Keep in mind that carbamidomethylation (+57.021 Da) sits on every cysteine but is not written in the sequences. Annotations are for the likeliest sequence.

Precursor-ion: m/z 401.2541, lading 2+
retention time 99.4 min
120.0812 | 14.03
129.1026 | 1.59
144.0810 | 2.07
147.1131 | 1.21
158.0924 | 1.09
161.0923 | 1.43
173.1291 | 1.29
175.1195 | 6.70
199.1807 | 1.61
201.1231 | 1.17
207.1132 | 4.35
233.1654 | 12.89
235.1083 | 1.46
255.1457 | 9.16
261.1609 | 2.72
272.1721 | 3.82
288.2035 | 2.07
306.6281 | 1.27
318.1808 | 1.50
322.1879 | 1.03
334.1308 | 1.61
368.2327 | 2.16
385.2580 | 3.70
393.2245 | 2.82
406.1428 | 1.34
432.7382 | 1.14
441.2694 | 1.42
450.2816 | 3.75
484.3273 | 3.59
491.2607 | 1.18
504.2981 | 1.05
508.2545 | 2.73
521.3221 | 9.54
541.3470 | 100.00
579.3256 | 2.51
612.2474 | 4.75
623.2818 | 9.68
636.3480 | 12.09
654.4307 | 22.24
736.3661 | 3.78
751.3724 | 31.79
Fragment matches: {"541.3470": "y5", "654.4307": "y6", "120.0812": "Imm-F", "233.1654": "a2", "255.1457": "y2-NH3", "175.1195": "y1", "272.1721": "y2", "385.2580": "y3", "484.3273": "y4", "261.1609": "b2", "368.2327": "y3-NH3", "318.1808": "b3", "158.0924": "y1-NH3"}
Candidate: FLGVLPR, near certain, 99%
Calculated monoisotopic mass: 800.4909 Da; Mass error: +3.5 ppm; Share of listed intensity explained: 62%; Bonds covered: 6 of 6; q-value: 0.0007; Protein's organism: Toxoplasma gondii; Order taken from the database: none

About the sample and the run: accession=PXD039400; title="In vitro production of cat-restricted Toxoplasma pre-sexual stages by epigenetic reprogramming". The study's record names Homo sapiens and Toxoplasma gondii RH. Experimental condition: strain: RH AP2XII-1 mAID / AP2XI-2 mAID; material: infected human foreskin fibroblast cells; genotype: AP2XII-1 and AP2XI-2 conditional double knockdown (auxin-inducible degron); treatment: indole-3-acetic acid (AP2 depletion); time: 48 h; medium: DMEM with 10% fetal bovine serum. The proteins were cleaved with trypsin. What were the spectra measured on? Q Exactive HF.